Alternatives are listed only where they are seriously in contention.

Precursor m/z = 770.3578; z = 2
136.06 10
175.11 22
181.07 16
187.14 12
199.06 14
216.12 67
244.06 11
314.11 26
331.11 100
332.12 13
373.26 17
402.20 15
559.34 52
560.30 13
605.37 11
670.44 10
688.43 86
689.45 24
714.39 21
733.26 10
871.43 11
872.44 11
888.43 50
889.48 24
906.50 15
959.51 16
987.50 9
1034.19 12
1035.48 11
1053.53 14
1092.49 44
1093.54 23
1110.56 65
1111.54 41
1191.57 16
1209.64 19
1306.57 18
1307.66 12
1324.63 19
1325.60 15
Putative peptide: SQDVGFW[Dioxidation]EGEVVR (confidence 90%)
Modifications: dioxidation on W7
Backbone bonds with an ion: 9 of 12
Protein: LIM domain and actin-binding protein 1 (Lima1, Q9ERG0)
Organism: Mus musculus
Measured neutral mass: 1538.701 Da
Peaks accounted for: y1 (175.11) | b2-NH3 (199.06) | b2 (216.12) | b3-NH3 (314.11) | b3 (331.11) | y3 (373.26) | a4 (402.20) | y5 (559.34) | y5 isotope (560.30) | y10 2+ (605.37) | y6-H2O (670.44) | y6 (688.43) | y6 isotope (689.45) | y7-H2O (888.43) | y7-H2O isotope (889.48) | y7 (906.50) | y8-H2O (1035.48) | y8 (1053.53) | y9-H2O (1092.49) | y9 (1110.56) | y9 isotope (1111.54) | y10-H2O (1191.57) | y10 (1209.64) | y11-H2O (1306.57) | y11-H2O isotope (1307.66) | y11 (1324.63) | y11 isotope (1325.60)

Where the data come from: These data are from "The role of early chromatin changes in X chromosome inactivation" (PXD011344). In terms of species, the sample is from Mus musculus. Conditions of this sample: strain: TX1072 female embryonic stem cell line or derived clone; material: embryonic stem cell nuclear extract; extract: anti-FLAG immunoprecipitation, on-bead digest. Digestion was done with trypsin. The mass spectrometer used was Orbitrap Fusion, with HCD as the fragmentation method. MS2 resolution: low (0.5 m/z tolerance).